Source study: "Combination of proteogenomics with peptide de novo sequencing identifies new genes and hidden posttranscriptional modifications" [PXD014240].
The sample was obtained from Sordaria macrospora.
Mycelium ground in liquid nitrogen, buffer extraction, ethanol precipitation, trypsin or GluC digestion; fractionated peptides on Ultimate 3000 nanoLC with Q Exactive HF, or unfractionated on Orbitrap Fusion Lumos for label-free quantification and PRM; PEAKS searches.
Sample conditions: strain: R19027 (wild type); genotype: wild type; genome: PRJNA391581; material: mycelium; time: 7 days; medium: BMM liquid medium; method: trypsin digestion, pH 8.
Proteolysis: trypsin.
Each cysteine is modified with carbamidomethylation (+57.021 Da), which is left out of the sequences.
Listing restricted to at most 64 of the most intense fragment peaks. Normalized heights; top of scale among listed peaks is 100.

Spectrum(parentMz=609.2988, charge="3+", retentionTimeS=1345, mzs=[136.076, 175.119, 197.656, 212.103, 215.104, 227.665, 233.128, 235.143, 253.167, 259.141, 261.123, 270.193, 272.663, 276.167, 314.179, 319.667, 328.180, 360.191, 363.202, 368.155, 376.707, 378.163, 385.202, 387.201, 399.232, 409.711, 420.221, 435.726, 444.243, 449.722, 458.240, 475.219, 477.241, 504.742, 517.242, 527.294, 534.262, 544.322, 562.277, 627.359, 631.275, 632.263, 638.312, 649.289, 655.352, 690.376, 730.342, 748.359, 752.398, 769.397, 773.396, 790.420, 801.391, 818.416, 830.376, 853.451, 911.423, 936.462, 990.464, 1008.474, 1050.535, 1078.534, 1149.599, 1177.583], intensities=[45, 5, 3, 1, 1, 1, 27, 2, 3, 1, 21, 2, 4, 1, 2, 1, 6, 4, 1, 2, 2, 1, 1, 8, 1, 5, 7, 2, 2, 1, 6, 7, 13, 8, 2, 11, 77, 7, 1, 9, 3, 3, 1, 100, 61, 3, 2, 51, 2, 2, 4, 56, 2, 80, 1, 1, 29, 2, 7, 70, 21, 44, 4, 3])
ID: LREQQYPYVDGGGSTR (0.99)
Precursor mass error: -0.5 ppm
Bond coverage: 14 of 15
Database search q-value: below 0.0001
Protein match: Vacuolar protein sorting-associated protein 45 (SMACR_05365, A0A8S8ZLG8)
Residues: 508-523
Precursor neutral mass: 1824.875 Da
Interpreted peaks: 175.119 = y1 +R, 276.167 = y2 +T, 363.202 = y3 +S, 420.221 = y4 +G, 477.241 = y5 +G, 534.262 = y6 +G, 649.289 = y7 +D, 748.359 = y8 +V, 911.423 = y9 +Y, 1008.474 = y10 +P, 504.742 = y10^2, 270.193 = b2 +LR, 399.232 = b3 +E, 527.294 = b4 +Q, 655.352 = b5 +Q, 328.180 = b5^2, 818.416 = b6 +Y, 409.711 = b6^2, 458.240 = b7^2 +P, 1078.534 = b8 +Y, 259.141 = y2-NH3, 517.242 = y6-NH3, 631.275 = y7-H2O, 632.263 = y7-NH3, 730.342 = y8-H2O, 990.464 = y10-H2O, 253.167 = b2-NH3, 319.667 = b5-NH3^2, 801.391 = b6-NH3, 449.722 = b7-NH3^2, 627.359 = a5, 790.420 = a6, 1050.535 = a8, 215.104 = int. VD, 233.128 = int. YP-CO, 261.123 = int. YP, 360.191 = int. PYV, 378.163 = int. YVD, 475.219 = int. PYVD, 136.076 = Y immonium